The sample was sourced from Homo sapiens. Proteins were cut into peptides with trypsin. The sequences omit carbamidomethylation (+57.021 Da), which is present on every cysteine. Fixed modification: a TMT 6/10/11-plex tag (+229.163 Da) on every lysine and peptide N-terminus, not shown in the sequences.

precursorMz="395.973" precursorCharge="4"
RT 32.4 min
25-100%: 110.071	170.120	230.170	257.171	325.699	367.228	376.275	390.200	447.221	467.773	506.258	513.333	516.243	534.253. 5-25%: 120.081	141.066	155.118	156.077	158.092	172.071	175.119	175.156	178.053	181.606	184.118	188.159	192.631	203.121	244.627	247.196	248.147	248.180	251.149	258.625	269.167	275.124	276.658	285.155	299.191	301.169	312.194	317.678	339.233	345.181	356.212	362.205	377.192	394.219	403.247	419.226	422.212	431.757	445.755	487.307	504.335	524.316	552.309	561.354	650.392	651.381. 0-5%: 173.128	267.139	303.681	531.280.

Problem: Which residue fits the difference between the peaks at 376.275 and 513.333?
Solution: That is a gap of 137.058, so it matches histidine (H) (residue mass 137.059).

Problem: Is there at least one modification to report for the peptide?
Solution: Nope.

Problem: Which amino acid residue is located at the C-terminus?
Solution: K (lysine).

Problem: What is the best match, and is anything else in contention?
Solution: CGSLGNIHHK (secure, 99%)

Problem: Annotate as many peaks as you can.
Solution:
imm H 110.071
int(GN) 172.071
intact tag 230.170
int(IH) 251.149
y2++ 257.171
int(HH) 275.124
int(LGN) 285.155
y3++ 325.699
a1+ 362.205
y1+ 376.275
b1+ 390.200
a2+ 419.226
int(GNIH) 422.212
b2+ 447.221
y6++ 467.773
a3+ 506.258
y2+ 513.333
b3-H2O+ 516.243
y7++ 524.316
b3+ 534.253
y3+ 650.392

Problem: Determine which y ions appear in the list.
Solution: y1, y2, y3, y6 and y7.

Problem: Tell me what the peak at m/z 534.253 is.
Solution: m/z 534.253: b3+, the first 3 residues (CGS), charge 1+.

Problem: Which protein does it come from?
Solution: Microtubule-associated protein tau (MAPT, P10636), residues 639 to 648.

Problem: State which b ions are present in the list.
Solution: b1, b2 and b3.